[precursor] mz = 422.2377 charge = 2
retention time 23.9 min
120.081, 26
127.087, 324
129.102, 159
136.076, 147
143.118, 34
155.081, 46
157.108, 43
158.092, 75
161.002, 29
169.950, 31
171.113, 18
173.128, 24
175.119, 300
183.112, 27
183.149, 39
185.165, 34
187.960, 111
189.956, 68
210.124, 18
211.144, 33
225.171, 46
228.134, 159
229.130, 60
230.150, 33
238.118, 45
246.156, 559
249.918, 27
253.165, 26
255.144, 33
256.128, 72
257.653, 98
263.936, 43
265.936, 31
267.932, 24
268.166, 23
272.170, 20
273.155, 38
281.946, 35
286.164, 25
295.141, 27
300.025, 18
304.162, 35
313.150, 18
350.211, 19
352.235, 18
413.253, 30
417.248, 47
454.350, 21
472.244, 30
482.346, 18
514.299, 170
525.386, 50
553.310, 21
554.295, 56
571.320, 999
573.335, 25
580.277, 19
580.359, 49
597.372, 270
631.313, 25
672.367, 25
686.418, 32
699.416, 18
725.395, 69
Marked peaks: y1 175.119; y2 304.162; y3 417.248; y4 514.299; y4++ 257.653; y5 571.320; y5++ 286.164; y6 699.416; y6++ 350.211; b2 273.155; y1-H2O 157.108; y1-NH3 158.092; y5-H2O 553.310; y5-NH3 554.295; b2-H2O 255.144; b2-NH3 256.128; b3-NH3 313.150; int(GPL) 268.166
Suggested sequence: [Carbamyl]-TKGPLER
Match confidence: 0.50
Lower-ranked matches: TK[Carbamyl]GPLER, 0.35
Protein match: Alpha-1,4 glucan phosphorylase (PTSG_08531, F2UJY5)
Species: Salpingoeca rosetta

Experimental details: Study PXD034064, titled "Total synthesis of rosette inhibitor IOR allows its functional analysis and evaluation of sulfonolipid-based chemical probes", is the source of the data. The sample was digested using trypsin.